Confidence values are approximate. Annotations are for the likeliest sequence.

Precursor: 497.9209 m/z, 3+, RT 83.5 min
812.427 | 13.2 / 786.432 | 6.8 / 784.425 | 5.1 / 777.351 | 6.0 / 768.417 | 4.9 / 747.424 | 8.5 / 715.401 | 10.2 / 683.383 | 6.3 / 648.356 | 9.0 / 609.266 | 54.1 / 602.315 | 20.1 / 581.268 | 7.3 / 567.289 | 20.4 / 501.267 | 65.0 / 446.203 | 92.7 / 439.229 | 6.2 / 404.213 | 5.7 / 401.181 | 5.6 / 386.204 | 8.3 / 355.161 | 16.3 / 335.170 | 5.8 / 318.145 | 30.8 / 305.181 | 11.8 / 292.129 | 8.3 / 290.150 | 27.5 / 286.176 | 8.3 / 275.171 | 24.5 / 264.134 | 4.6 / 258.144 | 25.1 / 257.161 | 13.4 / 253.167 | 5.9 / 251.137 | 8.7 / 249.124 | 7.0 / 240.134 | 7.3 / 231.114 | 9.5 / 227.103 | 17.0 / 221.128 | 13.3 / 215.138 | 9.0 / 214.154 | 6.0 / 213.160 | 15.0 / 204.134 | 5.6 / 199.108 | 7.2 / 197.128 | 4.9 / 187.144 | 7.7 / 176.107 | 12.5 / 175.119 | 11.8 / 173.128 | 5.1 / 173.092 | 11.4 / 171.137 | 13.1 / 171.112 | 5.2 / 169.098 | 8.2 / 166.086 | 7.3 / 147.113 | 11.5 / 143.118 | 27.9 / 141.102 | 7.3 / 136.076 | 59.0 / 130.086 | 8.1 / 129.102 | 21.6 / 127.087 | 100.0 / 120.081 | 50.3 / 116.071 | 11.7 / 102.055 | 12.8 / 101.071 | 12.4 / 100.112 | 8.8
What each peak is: 147.113: y1, 275.171: y2, 404.213: y3, 501.267: y4, 251.137: y4^2+, 602.315: y5, 715.401: y6, 786.432: y7, 318.145: b2, 446.203: b3, 609.266: b4, 777.351: b6, 129.102: y1-H2O, 130.086: y1-NH3, 257.161: y2-H2O, 258.144: y2-NH3, 386.204: y3-H2O, 768.417: y7-H2O, 127.087: a1, 290.150: a2, 581.268: a4, 141.102: PA-CO internal, 169.098: PA internal, 171.112: TP-CO internal, 187.144: LT-CO internal, 197.128: LT-H2O internal, 199.108: TP internal, 215.138: LT internal, 227.103: PE internal, 264.134: YQ-CO internal, 286.176: ALT internal, 292.129: YQ internal, 355.161: PEQ internal, 101.071: Imm-Q, 102.055: Imm-E, 136.076: Imm-Y
Proposed sequence: [Carbamidomethyl]-PYQYPALTPEQK, medium
Precursor neutral mass: 1490.741 Da

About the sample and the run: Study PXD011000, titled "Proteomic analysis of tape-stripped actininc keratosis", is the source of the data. The sample was sourced from Homo sapiens. The sample: material: skin stratum corneum (tape strip); clinical group: actinic keratosis lesion. The peptides result from digestion with trypsin. Fragmentation: HCD; instrument: Q Exactive.